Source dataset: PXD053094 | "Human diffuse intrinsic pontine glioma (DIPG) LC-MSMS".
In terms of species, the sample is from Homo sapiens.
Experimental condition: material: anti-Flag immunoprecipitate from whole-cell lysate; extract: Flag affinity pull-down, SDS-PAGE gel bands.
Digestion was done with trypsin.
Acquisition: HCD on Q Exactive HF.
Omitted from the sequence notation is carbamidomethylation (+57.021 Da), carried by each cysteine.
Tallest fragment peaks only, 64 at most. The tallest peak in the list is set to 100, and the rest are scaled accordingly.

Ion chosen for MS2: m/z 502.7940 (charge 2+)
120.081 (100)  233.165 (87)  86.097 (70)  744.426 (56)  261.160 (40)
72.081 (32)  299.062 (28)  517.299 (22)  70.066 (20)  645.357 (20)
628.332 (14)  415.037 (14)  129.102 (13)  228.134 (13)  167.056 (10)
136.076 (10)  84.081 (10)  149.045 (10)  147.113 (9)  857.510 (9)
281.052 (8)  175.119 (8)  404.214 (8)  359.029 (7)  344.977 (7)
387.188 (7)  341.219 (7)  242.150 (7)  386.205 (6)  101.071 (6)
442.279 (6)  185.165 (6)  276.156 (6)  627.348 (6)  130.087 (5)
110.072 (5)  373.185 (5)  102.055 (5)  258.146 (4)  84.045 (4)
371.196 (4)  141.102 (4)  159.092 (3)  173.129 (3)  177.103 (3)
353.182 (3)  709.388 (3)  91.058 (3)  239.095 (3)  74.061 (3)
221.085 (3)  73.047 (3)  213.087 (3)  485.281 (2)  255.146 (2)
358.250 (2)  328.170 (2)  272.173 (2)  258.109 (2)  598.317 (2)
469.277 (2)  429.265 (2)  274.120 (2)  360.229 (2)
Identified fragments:
  147.113 y1 +K
  276.156 y2 +E
  404.214 y3 +Q
  517.299 y4 +L
  645.357 y5 +Q
  744.426 y6 +V
  857.510 y7 +L
  261.160 b2 +FL
  360.229 b3 +V
  129.102 y1-H2O
  130.087 y1-NH3
  258.146 y2-H2O
  386.205 y3-H2O
  387.188 y3-NH3
  627.348 y5-H2O
  628.332 y5-NH3
  233.165 a2
  228.134 VQ internal
  242.150 QL internal
  258.109 QE internal
  341.219 LVQ internal
  353.182 LQE-H2O internal
  371.196 LQE internal
  469.277 VQLQ internal
  72.081 V immonium
  84.045 E-H2O immonium
  84.081 K-NH3 immonium
  86.097 L/I immonium
  101.071 Q immonium
  102.055 E immonium
  120.081 F immonium
Leading candidate: FLVQLQEK (confidence 99%)
Mods: none | Chemical formula: C47H77N11O13 | Calculated monoisotopic mass: 1003.5702 Da | Mass error: +3.2 ppm | Bond coverage: 7 of 7 | From protein: Cleavage and polyadenylation specificity factor subunit 5 (NUDT21, O43809) | Organism: Homo sapiens | Cleavage: one end was not made by the enzyme | Order not shown by the fragments: none